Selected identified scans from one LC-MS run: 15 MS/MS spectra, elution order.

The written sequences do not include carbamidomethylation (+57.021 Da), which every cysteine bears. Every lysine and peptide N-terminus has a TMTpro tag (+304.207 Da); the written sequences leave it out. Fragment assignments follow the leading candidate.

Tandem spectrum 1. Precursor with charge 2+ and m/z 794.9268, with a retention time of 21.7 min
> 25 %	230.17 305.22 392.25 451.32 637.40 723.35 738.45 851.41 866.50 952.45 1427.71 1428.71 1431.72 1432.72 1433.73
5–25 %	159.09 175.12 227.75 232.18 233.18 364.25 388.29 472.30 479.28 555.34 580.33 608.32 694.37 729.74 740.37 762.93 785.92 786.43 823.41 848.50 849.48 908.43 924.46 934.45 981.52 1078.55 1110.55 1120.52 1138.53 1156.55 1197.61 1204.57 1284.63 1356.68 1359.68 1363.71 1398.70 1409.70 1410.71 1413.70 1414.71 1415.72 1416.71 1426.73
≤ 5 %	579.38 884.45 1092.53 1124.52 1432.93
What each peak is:
* 451.32 = y1
* 637.40 = y2
* 738.45 = y3
* 866.50 = y4
* 1197.61 = y7
* 392.25 = b1
* 479.28 = b2
* 608.32 = b3
* 723.35 = b4
* 851.41 = b5
* 952.45 = b6
* 1138.53 = b7
* 848.50 = y4-H2O
* 849.48 = y4-NH3
* 934.45 = b6-H2O
* 1120.52 = b7-H2O
* 364.25 = a1
* 580.33 = a3
* 823.41 = a5
* 924.46 = a6
* 785.92 = prec-H2O 2+
* 159.09 = imm(W)
* 305.22 = whole tag
* 786.43 = prec-H2O 2+ isotope
Peptide: SSEDQTWK
Reliability: firm, 99%
Calculated monoisotopic mass: 1587.8390 Da; Mass error: +0.0 ppm; Bond coverage: 7 of 7; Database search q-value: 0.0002; Protein: Zinc finger CCCH domain-containing protein 7B (ZC3H7B, Q9UGR2); Precursor neutral mass: 1587.839 Da; Order taken from the database: none

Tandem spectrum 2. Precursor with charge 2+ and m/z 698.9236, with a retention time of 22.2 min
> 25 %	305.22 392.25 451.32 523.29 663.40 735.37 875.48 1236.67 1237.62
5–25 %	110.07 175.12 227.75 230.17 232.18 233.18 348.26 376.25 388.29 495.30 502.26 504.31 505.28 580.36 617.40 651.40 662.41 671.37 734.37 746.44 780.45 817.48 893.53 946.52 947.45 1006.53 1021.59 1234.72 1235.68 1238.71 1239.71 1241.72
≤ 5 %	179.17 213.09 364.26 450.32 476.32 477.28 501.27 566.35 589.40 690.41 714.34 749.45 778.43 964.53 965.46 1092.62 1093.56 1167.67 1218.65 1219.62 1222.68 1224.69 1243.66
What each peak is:
* 451.32 = y1
* 580.36 = y2
* 651.40 = y3
* 780.45 = y4
* 893.53 = y5
* 1021.59 = y6
* 376.25 = b1
* 504.31 = b2
* 617.40 = b3
* 746.44 = b4
* 817.48 = b5
* 946.52 = b6
* 348.26 = a1
* 476.32 = a2
* 589.40 = a3
* 690.41 = prec-NH3 2+
* 305.22 = whole tag
Peptide: AQLEAEK
Reliability: good, 90%
Calculated monoisotopic mass: 1395.8219 Da; Mass error: +7.7 ppm; Bond coverage: 6 of 6; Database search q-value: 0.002; Precursor neutral mass: 1395.833 Da; Order taken from the database: none

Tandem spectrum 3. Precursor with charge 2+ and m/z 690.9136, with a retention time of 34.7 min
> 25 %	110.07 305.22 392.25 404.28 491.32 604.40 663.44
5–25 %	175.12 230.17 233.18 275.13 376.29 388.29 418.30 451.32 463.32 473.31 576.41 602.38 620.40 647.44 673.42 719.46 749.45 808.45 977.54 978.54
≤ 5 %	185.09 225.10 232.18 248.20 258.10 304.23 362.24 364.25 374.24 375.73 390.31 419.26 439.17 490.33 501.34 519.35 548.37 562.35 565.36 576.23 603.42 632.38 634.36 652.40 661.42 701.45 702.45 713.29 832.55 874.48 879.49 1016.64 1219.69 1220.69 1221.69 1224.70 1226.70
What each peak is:
* 451.32 = y1
* 565.36 = y2
* 652.40 = y3
* 749.45 = y4
* 977.54 = y6
* 404.28 = b1
* 501.34 = b2
* 632.38 = b3
* 376.29 = a1
* 305.22 = whole tag
Peptide: VPMPSNK
Reliability: good, 90%
Calculated monoisotopic mass: 1379.8092 Da; Mass error: +2.5 ppm; Bond coverage: 6 of 6; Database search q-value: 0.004; Protein: Protein IWS1 homolog (IWS1, Q96ST2); Precursor neutral mass: 1379.813 Da; Order taken from the database: none

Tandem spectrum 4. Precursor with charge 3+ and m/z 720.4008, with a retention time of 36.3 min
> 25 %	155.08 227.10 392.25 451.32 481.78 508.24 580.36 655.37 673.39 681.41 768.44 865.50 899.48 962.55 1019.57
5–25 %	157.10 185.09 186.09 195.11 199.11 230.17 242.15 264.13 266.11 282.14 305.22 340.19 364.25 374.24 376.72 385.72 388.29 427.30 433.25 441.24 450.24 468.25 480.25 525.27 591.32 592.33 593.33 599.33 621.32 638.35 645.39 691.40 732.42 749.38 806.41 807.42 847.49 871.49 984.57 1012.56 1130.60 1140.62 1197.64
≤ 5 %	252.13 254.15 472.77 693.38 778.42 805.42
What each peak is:
* 451.32 = y1
* 580.36 = y2
* 681.41 = y3
* 768.44 = y4
* 865.50 = y5
* 433.25 = y5 2+
* 962.55 = y6
* 481.78 = y6 2+
* 1019.57 = y7
* 392.25 = b1
* 673.39 = b4
* 899.48 = b6
* 1012.56 = b7
* 1140.62 = b8
* 1197.64 = b9
* 847.49 = y5-H2O
* 472.77 = y6-H2O 2+
* 1130.60 = y8-NH3
* 778.42 = y12-H2O 2+
* 655.37 = b4-H2O
* 364.25 = a1
* 645.39 = a4
* 871.49 = a6
* 984.57 = a7
* 155.08 = int. GP
* 157.10 = int. PS-CO
* 185.09 = int. PS
* 186.09 = int. QG
* 195.11 = int. PP
* 199.11 = int. PE-CO
* 227.10 = int. PE
* 242.15 = int. LQ
* 252.13 = int. GPP
* 264.13 = int. PPS-H2O
* 282.14 = int. PPS
* 340.19 = int. PEL
* 468.25 = int. PELQ
* 508.24 = int. PPSPE
* 525.27 = int. PELQG
* 621.32 = int. PPSPEL
* 305.22 = whole tag
Peptide: SPPSPELQGPPSTEK
Reliability: firm, 99%
Calculated monoisotopic mass: 2158.1767 Da; Mass error: +1.8 ppm; Bond coverage: 11 of 14; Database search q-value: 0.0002; Protein: Bcl-2-like protein 12 (BCL2L12, Q9HB09); Precursor neutral mass: 2158.181 Da; Order taken from the database: P2-S4, P5-E6

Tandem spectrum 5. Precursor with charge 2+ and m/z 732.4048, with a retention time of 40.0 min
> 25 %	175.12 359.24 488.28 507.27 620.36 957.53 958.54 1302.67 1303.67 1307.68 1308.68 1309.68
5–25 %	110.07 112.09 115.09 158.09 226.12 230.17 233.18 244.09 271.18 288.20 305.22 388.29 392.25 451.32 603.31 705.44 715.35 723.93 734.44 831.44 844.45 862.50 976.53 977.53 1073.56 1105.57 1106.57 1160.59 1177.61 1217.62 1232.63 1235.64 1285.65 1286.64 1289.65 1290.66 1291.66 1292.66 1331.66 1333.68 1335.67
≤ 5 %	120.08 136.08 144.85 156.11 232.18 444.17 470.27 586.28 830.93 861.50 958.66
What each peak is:
* 175.12 = y1
* 288.20 = y2
* 359.24 = y3
* 488.28 = y4
* 603.31 = y5
* 844.45 = y7
* 957.53 = y8
* 392.25 = b1
* 507.27 = b2
* 620.36 = b3
* 861.50 = b5
* 976.53 = b6
* 1105.57 = b7
* 158.09 = y1-NH3
* 271.18 = y2-NH3
* 470.27 = y4-H2O
* 586.28 = y5-NH3
* 444.17 = int. QDEA
* 112.09 = imm(R-NH3)
* 305.22 = whole tag
Peptide: SDLIQDEALR
Reliability: firm, 99%
Calculated monoisotopic mass: 1462.7952 Da; Mass error: -0.1 ppm; Bond coverage: 8 of 9; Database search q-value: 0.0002; Protein: E3 SUMO-protein ligase NSE2 (NSMCE2, Q96MF7); Precursor neutral mass: 1462.795 Da; Order taken from the database: I4-Q5

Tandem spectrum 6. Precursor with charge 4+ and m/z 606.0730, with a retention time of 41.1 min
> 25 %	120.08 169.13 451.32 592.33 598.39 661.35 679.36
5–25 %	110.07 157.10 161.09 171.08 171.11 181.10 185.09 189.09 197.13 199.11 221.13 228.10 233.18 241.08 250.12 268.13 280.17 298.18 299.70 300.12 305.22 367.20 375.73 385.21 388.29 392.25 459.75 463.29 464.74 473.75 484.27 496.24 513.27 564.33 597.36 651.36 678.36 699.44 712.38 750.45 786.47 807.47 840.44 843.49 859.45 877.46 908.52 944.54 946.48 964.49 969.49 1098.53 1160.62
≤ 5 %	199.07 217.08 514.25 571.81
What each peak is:
* 451.32 = y1
* 598.39 = y2
* 299.70 = y2 2+
* 699.44 = y3
* 786.47 = y4
* 843.49 = y5
* 944.54 = y6
* 392.25 = b1
* 463.29 = b2
* 592.33 = b3
* 679.36 = b4
* 877.46 = b6
* 964.49 = b7
* 1160.62 = b9
* 571.81 = y8-H2O 2+
* 661.35 = b4-H2O
* 859.45 = b6-H2O
* 946.48 = b7-H2O
* 564.33 = a3
* 651.36 = a4
* 157.10 = int. SP-CO
* 161.09 = int. TS-CO
* 169.13 = int. PV-CO
* 171.08 = int. TS-H2O
* 171.11 = int. PT-CO
* 181.10 = int. PT-H2O
* 185.09 = int. SP
* 189.09 = int. TS
* 197.13 = int. PV
* 199.07 = int. ES-H2O
* 199.11 = int. PT
* 217.08 = int. ES
* 280.17 = int. PVT-H2O
* 298.18 = int. PVT
* 385.21 = int. TSPV
* 514.25 = int. PVTSE
* 120.08 = imm(F)
* 305.22 = whole tag
Peptide: SAESPTSPVTSETGSTFK
Reliability: firm, 99%
Calculated monoisotopic mass: 2420.2568 Da; Mass error: +2.5 ppm; Bond coverage: 13 of 17; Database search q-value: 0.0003; Protein: A-kinase anchor protein 12 (AKAP12, Q02952); Precursor neutral mass: 2420.263 Da; Order taken from the database: P5-T6, P8-V9, T10-E12

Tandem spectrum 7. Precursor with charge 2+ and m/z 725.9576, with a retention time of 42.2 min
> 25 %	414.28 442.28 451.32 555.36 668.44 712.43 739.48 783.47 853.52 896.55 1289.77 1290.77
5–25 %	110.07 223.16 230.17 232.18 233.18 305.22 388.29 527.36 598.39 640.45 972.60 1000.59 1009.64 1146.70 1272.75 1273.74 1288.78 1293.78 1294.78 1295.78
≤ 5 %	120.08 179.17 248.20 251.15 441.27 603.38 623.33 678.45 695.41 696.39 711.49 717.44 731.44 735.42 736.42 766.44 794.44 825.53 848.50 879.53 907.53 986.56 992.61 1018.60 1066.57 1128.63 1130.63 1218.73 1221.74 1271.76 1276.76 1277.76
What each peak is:
* 451.32 = y1
* 598.39 = y2
* 712.43 = y3
* 783.47 = y4
* 896.55 = y5
* 1009.64 = y6
* 442.28 = b1
* 555.36 = b2
* 668.44 = b3
* 739.48 = b4
* 853.52 = b5
* 1000.59 = b6
* 695.41 = y3-NH3
* 766.44 = y4-NH3
* 879.53 = y5-NH3
* 992.61 = y6-NH3
* 414.28 = a1
* 527.36 = a2
* 640.45 = a3
* 825.53 = a5
* 972.60 = a6
* 717.44 = prec-NH3 2+
* 110.07 = imm(H)
* 120.08 = imm(F)
* 305.22 = whole tag
Peptide: HILANFK
Reliability: firm, 99%
Calculated monoisotopic mass: 1449.8953 Da; Mass error: +3.7 ppm; Bond coverage: 6 of 6; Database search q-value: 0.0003; Precursor neutral mass: 1449.901 Da; Order taken from the database: none

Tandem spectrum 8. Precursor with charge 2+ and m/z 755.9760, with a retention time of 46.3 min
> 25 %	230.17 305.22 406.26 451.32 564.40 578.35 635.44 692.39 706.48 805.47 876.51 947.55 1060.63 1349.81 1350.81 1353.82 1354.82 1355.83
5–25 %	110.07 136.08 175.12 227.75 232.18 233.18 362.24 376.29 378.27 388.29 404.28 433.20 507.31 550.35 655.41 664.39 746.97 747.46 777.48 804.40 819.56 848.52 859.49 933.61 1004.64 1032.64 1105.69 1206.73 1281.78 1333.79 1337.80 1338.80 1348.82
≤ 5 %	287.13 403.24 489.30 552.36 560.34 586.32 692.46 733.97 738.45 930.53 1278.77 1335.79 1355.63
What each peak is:
* 451.32 = y1
* 564.40 = y2
* 635.44 = y3
* 706.48 = y4
* 819.56 = y5
* 933.61 = y6
* 1004.64 = y7
* 1105.69 = y8
* 406.26 = b1
* 507.31 = b2
* 578.35 = b3
* 692.39 = b4
* 805.47 = b5
* 876.51 = b6
* 947.55 = b7
* 1060.63 = b8
* 489.30 = b2-H2O
* 560.34 = b3-H2O
* 859.49 = b6-NH3
* 930.53 = b7-NH3
* 378.27 = a1
* 550.35 = a3
* 664.39 = a4
* 777.48 = a5
* 848.52 = a6
* 1032.64 = a8
* 746.97 = prec-H2O 2+
* 747.46 = prec-NH3 2+
* 287.13 = int. TAN
* 305.22 = whole tag
Peptide: TTANLAALK
Reliability: firm, 99%
Calculated monoisotopic mass: 1509.9376 Da; Mass error: -0.1 ppm; Bond coverage: 8 of 8; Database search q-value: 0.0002; Protein: 3'-5' RNA helicase YTHDC2 (YTHDC2, Q9H6S0); Precursor neutral mass: 1509.937 Da; Order taken from the database: none

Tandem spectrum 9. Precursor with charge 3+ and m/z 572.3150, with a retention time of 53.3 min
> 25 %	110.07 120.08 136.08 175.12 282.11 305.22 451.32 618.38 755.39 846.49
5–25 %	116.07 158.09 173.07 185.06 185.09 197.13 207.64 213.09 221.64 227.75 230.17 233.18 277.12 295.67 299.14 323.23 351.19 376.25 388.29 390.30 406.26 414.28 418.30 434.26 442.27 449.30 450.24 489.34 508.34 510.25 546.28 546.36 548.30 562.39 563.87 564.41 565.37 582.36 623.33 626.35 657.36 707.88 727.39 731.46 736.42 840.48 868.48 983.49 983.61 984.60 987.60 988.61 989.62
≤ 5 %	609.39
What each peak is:
* 451.32 = y1
* 582.36 = y2
* 442.27 = b1
* 221.64 = b1 2+
* 351.19 = b3 2+
* 414.28 = a1
* 110.07 = imm(H)
* 120.08 = imm(F)
* 305.22 = whole tag
Peptide: HMQLGDFMK
Reliability: good, 90%
Calculated monoisotopic mass: 1713.9192 Da; Mass error: +2.3 ppm; Bond coverage: 4 of 8; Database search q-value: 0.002; Protein: DENN domain-containing protein 3 (DENND3, A2RUS2); Precursor neutral mass: 1713.923 Da; Order taken from the database: M2-Q3, L4-F7

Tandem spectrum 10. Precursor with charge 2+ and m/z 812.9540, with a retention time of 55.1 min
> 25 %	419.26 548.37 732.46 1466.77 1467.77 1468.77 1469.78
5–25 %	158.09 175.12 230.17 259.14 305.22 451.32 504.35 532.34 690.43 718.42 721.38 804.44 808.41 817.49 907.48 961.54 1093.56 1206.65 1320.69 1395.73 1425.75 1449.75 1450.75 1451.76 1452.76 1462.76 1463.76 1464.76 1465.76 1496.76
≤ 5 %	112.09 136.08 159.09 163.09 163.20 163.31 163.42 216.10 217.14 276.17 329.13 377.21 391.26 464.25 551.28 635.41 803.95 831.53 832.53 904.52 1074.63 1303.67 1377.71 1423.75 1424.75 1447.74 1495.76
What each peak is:
* 175.12 = y1
* 276.17 = y2
* 377.21 = y3
* 464.25 = y4
* 551.28 = y5
* 721.38 = y7
* 808.41 = y8
* 907.48 = y9
* 1093.56 = y10
* 1206.65 = y11
* 419.26 = b1
* 532.34 = b2
* 718.42 = b3
* 817.49 = b4
* 904.52 = b5
* 961.54 = b6
* 1074.63 = b7
* 158.09 = y1-NH3
* 259.14 = y2-NH3
* 391.26 = a1
* 504.35 = a2
* 690.43 = a3
* 803.95 = prec-H2O 2+
* 804.44 = prec-NH3 2+
* 112.09 = imm(R-NH3)
* 159.09 = imm(W)
* 305.22 = whole tag
Peptide: NLWVSGLSSTTR
Reliability: firm, 99%
Calculated monoisotopic mass: 1623.8905 Da; Mass error: +1.8 ppm; Bond coverage: 11 of 11; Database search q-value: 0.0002; Protein: Scaffold attachment factor B2 (SAFB2, Q14151); Precursor neutral mass: 1623.893 Da; Order taken from the database: none

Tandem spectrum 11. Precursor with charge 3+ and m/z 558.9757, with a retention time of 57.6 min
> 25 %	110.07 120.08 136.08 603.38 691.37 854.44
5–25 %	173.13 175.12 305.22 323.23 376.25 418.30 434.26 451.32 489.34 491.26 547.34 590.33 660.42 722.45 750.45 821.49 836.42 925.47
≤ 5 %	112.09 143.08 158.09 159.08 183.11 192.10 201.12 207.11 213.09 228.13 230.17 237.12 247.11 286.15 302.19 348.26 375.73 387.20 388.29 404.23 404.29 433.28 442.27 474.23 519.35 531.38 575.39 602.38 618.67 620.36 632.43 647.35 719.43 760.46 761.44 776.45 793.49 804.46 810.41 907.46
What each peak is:
* 175.12 = y1
* 404.23 = y3
* 491.26 = y4
* 590.33 = y5
* 691.37 = y6
* 854.44 = y7
* 925.47 = y8
* 376.25 = b1
* 489.34 = b2
* 603.38 = b3
* 750.45 = b4
* 821.49 = b5
* 158.09 = y1-NH3
* 286.15 = y2-NH3
* 387.20 = y3-NH3
* 474.23 = y4-NH3
* 237.12 = y4-H2O 2+
* 836.42 = y7-H2O
* 907.46 = y8-H2O
* 804.46 = b5-NH3
* 348.26 = a1
* 575.39 = a3
* 722.45 = a4
* 793.49 = a5
* 173.13 = int. TV-CO
* 183.11 = int. TV-H2O
* 201.12 = int. TV
* 228.13 = int. LN
* 112.09 = imm(R-NH3)
* 120.08 = imm(F)
* 136.08 = imm(Y)
* 305.22 = whole tag
Peptide: ALNFAYTVSTQR
Reliability: firm, 99%
Calculated monoisotopic mass: 1673.9062 Da; Mass error: -0.5 ppm; Bond coverage: 10 of 11; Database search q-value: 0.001; Protein: Germinal-center associated nuclear protein (MCM3AP, O60318); Precursor neutral mass: 1673.905 Da; Order taken from the database: T10-Q11

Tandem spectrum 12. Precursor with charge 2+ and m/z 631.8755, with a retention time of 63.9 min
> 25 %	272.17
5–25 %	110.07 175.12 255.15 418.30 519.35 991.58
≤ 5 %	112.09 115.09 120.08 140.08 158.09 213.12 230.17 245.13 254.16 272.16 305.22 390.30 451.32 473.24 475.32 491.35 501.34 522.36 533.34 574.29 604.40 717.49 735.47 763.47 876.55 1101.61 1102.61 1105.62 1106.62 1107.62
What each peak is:
* 175.12 = y1
* 272.17 = y2
* 418.30 = b1
* 519.35 = b2
* 763.47 = b4
* 876.55 = b5
* 991.58 = b6
* 158.09 = y1-NH3
* 254.16 = y2-H2O
* 255.15 = y2-NH3
* 501.34 = b2-H2O
* 390.30 = a1
* 491.35 = a2
* 735.47 = a4
* 245.13 = int. PF
* 473.24 = int. PFLD
* 112.09 = imm(R-NH3)
* 120.08 = imm(F)
* 305.22 = whole tag
Peptide: LTPFLDPR
Reliability: firm, 99%
Calculated monoisotopic mass: 1261.7355 Da; Mass error: +0.7 ppm; Bond coverage: 6 of 7; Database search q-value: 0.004; Protein: Integrator complex subunit 13 (INTS13, Q9NVM9); Precursor neutral mass: 1261.736 Da; Order taken from the database: P3-F4

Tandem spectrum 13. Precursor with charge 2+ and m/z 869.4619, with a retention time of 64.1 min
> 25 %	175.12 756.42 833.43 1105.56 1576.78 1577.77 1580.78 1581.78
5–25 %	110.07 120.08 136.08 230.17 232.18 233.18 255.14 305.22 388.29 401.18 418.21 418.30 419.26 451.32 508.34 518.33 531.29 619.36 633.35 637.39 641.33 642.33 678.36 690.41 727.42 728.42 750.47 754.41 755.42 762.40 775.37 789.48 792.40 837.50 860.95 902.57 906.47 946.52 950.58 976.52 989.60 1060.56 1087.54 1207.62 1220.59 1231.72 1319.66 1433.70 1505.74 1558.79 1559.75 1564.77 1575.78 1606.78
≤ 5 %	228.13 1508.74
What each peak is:
* 175.12 = y1
* 418.21 = y3
* 531.29 = y4
* 678.36 = y5
* 792.40 = y6
* 976.52 = y8
* 1105.56 = y9
* 1220.59 = y10
* 1319.66 = y11
* 419.26 = b1
* 518.33 = b2
* 633.35 = b3
* 762.40 = b4
* 833.43 = b5
* 946.52 = b6
* 1060.56 = b7
* 1207.62 = b8
* 401.18 = y3-NH3
* 775.37 = y6-NH3
* 1087.54 = y9-H2O
* 860.95 = prec-NH3 2+
* 120.08 = imm(F)
* 305.22 = whole tag
Peptide: NVDEAINFINER
Reliability: firm, 99%
Calculated monoisotopic mass: 1736.9018 Da; Mass error: +4.3 ppm; Bond coverage: 10 of 11; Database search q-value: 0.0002; Protein: Aldehyde dehydrogenase family 3 member A2 (ALDH3A2, P51648); Precursor neutral mass: 1736.909 Da; Order taken from the database: N10-E11

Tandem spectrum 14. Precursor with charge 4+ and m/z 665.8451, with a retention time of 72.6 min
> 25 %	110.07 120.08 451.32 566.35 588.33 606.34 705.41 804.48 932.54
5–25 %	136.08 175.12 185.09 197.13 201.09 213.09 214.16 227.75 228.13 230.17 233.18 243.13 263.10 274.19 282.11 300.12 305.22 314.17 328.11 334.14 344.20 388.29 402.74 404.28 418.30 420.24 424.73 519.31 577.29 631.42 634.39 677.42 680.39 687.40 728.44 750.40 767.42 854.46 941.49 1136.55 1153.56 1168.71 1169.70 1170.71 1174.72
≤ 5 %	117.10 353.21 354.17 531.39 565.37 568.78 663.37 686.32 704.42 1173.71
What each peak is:
* 451.32 = y1
* 566.35 = y2
* 680.39 = y3
* 767.42 = y4
* 854.46 = y5
* 941.49 = y6
* 1153.56 = y8
* 577.29 = y8 2+
* 420.24 = b1
* 519.31 = b2
* 606.34 = b3
* 705.41 = b4
* 804.48 = b5
* 932.54 = b6
* 663.37 = y3-NH3
* 750.40 = y4-NH3
* 1136.55 = y8-NH3
* 568.78 = y8-NH3 2+
* 588.33 = b3-H2O
* 687.40 = b4-H2O
* 677.42 = a4
* 185.09 = int. DP-CO
* 201.09 = int. EA
* 213.09 = int. DP
* 228.13 = int. VQ
* 243.13 = int. IE
* 263.10 = int. FD
* 282.11 = int. PDS-H2O
* 300.12 = int. PDS
* 314.17 = int. IEA
* 328.11 = int. DPD
* 334.14 = int. AFD
* 120.08 = imm(F)
* 305.22 = whole tag
Peptide: DVSVVQIEAFDPDSSSNDK
Reliability: firm, 99%
Calculated monoisotopic mass: 2659.3474 Da; Mass error: +1.5 ppm; Bond coverage: 13 of 18; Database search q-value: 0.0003; Protein: Protocadherin Fat 1 (FAT1, Q14517); Precursor neutral mass: 2659.351 Da; Order taken from the database: I7-D11, P12-D13

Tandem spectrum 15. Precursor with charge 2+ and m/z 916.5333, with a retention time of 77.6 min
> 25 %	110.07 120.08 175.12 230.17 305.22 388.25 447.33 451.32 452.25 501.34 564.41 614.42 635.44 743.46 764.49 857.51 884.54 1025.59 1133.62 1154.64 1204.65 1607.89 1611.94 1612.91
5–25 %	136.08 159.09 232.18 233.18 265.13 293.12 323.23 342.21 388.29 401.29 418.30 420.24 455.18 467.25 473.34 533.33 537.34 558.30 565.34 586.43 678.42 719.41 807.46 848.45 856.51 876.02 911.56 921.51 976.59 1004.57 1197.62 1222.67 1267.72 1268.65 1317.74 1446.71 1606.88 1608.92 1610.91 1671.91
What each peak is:
* 451.32 = y1
* 564.41 = y2
* 635.44 = y3
* 764.49 = y4
* 911.56 = y5
* 1025.59 = y6
* 1154.64 = y7
* 1267.72 = y8
* 452.25 = b1
* 565.34 = b2
* 678.42 = b3
* 807.46 = b4
* 921.51 = b5
* 1197.62 = b7
* 1268.65 = b8
* 501.34 = b2-CH4SO
* 614.42 = b3-CH4SO
* 743.46 = b4-CH4SO
* 857.51 = b5-CH4SO
* 1004.57 = b6-CH4SO
* 1133.62 = b7-CH4SO
* 1204.65 = b8-CH4SO
* 1317.74 = b9-CH4SO
* 537.34 = a2
* 120.08 = imm(F)
* 305.22 = whole tag
Peptide: M(+15.99)IIENFEALK
Reliability: firm, 99%
Calculated monoisotopic mass: 1831.0411 Da; Mass error: +6.0 ppm; Bond coverage: 9 of 9; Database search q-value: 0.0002; Protein: RNA-binding protein 26 (RBM26, Q5T8P6); Precursor neutral mass: 1831.052 Da; Order taken from the database: none

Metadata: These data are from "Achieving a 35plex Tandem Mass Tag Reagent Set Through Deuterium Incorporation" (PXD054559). Sampled organism(s): Homo sapiens. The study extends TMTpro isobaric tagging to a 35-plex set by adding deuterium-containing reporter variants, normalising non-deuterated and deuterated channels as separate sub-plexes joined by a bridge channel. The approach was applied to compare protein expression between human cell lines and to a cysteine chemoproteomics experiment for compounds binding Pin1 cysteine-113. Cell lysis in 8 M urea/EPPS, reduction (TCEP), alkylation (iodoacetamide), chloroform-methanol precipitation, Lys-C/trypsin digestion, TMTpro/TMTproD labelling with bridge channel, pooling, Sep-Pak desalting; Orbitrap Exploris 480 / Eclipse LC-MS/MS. Sample conditions: material: cells. Proteolysis was carried out with trypsin. The experiment used HCD for fragmentation.